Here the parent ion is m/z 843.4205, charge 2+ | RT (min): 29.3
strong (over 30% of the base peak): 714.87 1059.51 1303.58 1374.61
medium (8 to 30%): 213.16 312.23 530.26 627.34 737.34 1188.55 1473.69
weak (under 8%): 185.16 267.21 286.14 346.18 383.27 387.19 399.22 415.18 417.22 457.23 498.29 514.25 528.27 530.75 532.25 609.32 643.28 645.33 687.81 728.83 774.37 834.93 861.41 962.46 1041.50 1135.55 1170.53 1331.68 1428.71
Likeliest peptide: VLVADEPTSELDAGNR
Match confidence: 0.99
Mass error: -0.2 ppm | Intensity explained: 77% | Backbone bonds with an ion: 12 of 15 | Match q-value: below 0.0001 | Source protein: Sulfate/thiosulfate import ATP-binding protein CysA (cysA1, A0A0D8FWU0) | Protein positions: 155-170 | Precursor neutral mass: 1684.826 Da
Annotation:
| m/z | ion |
|---|---|
| 346.18 | y3 |
| 417.22 | y4 |
| 532.25 | y5 |
| 645.33 | y6 |
| 774.37 | y7 |
| 861.41 | y8 |
| 962.46 | y9 |
| 1059.51 | y10 |
| 530.26 | y10 2+ |
| 1188.55 | y11 |
| 1303.58 | y12 |
| 1374.61 | y13 |
| 687.81 | y13 2+ |
| 1473.69 | y14 |
| 737.34 | y14 2+ |
| 213.16 | b2 |
| 312.23 | b3 |
| 383.27 | b4 |
| 498.29 | b5 |
| 627.34 | b6 |
| 1041.50 | b10 |
| 1170.53 | y11-H2O |
| 643.28 | y12-H2O 2+ |
| 728.83 | y14-NH3 2+ |
| 609.32 | b6-H2O |
| 185.16 | a2 |
| 286.14 | VAD internal |
| 399.22 | LVAD internal |
| 415.18 | VADE internal |
| 528.27 | PTSEL internal |

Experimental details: The sample material stems from Ferrimicrobium acidiphilum DSM 19497. The sample: strain: DSM 19497; material: cells. The proteins were cleaved with trypsin. Peptides were fragmented with HCD and the spectra were recorded on Orbitrap Fusion.